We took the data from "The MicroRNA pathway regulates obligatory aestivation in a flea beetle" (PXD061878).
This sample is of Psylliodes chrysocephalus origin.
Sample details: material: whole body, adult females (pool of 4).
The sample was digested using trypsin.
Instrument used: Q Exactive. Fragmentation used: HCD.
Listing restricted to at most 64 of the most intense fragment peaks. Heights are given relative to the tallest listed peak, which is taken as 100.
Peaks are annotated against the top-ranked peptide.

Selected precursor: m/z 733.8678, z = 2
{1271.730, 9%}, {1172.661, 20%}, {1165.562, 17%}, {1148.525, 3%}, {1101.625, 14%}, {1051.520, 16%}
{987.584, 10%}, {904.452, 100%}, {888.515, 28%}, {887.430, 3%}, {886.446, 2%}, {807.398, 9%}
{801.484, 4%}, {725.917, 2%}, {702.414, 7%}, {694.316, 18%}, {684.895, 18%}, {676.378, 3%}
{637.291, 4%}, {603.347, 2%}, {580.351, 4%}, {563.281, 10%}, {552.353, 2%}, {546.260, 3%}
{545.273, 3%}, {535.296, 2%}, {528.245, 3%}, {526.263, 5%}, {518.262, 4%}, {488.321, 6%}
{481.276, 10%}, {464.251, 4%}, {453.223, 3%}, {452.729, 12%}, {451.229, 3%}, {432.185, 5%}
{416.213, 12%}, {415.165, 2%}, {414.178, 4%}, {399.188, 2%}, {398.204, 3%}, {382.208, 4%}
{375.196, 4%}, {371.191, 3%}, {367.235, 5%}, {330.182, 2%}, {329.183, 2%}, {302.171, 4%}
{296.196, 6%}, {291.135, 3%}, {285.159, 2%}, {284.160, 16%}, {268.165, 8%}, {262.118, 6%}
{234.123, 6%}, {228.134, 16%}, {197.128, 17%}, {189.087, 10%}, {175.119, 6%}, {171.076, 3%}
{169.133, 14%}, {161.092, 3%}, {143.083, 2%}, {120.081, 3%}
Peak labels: 175.119 = y1, 451.229 = y3, 637.291 = y5, 694.316 = y6, 807.398 = y7, 904.452 = y8, 452.729 = y8^2+, 1051.520 = y9, 526.263 = y9^2+, 1165.562 = y10, 189.087 = b2, 302.171 = b3, 416.213 = b4, 563.281 = b5, 886.446 = y8-18, 887.430 = y8-17, 171.076 = b2-18, 284.160 = b3-18, 398.204 = b4-18, 399.188 = b4-17, 545.273 = b5-18, 546.260 = b5-17, 161.092 = a2, 228.134 = internal-IN, 234.123 = internal-NF-28, 262.118 = internal-NF, 268.165 = internal-PIG, 329.183 = internal-TIN, 120.081 = immonium F
Ranking:
#1 STINFPIGGEFER	99%
Molecular formula: C66H99N17O21
Bond coverage: 9 of 12
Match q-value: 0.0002
Source protein: fumarate hydratase (PSYICH_LOCUS5614, A0A9P0GC51)
Residues: 66-78
Precursor neutral mass: 1465.721 Da
Stretches of unproven order: S1-T2, G9-E10, F11-E12
Looks chimeric with: VPVANVSVVDLTVR [z=2] - 197.128 = b2, 296.196 = b3, 367.235 = b4, 481.276 = b5, 488.321 = y4, 603.347 = y5, 702.414 = y6, 801.484 = y7, 888.515 = y8, 987.584 = y9, 1101.625 = y10, 1172.661 = y11, 1271.730 = y12